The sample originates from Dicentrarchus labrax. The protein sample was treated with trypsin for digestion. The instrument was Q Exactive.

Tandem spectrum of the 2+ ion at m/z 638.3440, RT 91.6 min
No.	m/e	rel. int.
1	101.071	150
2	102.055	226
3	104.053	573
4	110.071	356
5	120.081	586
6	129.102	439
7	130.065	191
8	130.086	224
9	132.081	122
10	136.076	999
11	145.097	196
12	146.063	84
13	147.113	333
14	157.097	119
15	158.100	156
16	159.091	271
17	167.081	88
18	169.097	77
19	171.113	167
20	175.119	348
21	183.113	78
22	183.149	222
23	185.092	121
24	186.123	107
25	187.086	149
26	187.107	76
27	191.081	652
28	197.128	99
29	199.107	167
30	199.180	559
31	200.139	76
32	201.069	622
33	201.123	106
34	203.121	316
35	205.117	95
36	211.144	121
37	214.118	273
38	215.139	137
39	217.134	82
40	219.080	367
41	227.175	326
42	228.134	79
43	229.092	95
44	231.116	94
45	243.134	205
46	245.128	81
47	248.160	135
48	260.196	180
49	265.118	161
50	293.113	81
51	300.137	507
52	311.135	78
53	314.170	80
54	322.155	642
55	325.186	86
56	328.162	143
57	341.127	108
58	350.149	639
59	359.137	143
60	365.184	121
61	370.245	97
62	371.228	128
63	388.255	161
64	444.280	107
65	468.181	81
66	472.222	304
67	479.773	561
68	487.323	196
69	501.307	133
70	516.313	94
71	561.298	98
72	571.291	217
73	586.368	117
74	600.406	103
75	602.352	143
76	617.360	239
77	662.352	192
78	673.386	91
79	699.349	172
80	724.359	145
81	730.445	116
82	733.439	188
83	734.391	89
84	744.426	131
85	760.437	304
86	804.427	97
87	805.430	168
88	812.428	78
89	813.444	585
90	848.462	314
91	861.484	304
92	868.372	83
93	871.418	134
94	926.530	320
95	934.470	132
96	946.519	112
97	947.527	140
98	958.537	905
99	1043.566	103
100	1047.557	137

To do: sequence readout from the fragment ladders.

Precursor at m/z 638.3440 and 2+, hence neutral mass 1274.673 Da.

y ladder (C-terminus first), start = water + proton (19.018):
y1 147.113: +128.095 = K
y2 260.196: +113.083 = L/I
y3 388.255: +128.059 = Q
y4 487.323: +99.068 = V
y5 600.406: +113.083 = L/I
y6 760.437: +160.031 = C(+57.02)
y7 861.484: +101.047 = T
y8 958.537: +97.053 = P
What remains between the final y ion and the whole peptide (MH+)? 317.14 = residues not identified by this step

These steps get as far as {317.14}PTC(cam)LVQLK, leaving the gaps open. L stands for leucine or isoleucine, which have the same mass.

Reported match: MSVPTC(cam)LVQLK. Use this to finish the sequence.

317.14 = MSV (calculated 317.141)
The peptide's calculated mass is 1274.673 Da.

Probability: 99%
Ion assignments:
101.071: Imm-Q
104.053: Imm-M
129.102: y1-H2O
130.086: y1-NH3
147.113: y1
201.069: b2-H2O
219.080: b2
260.196: y2
300.137: b3-H2O
341.127: PTC(cam)-H2O internal
359.137: PTC(cam) internal
370.245: y3-H2O
371.228: y3-NH3
388.255: y3
472.222: PTC(cam)L internal
479.773: y8^2+
487.323: y4
571.291: PTC(cam)LV internal
600.406: y5
699.349: PTC(cam)LVQ internal
760.437: y6
861.484: y7
958.537: y8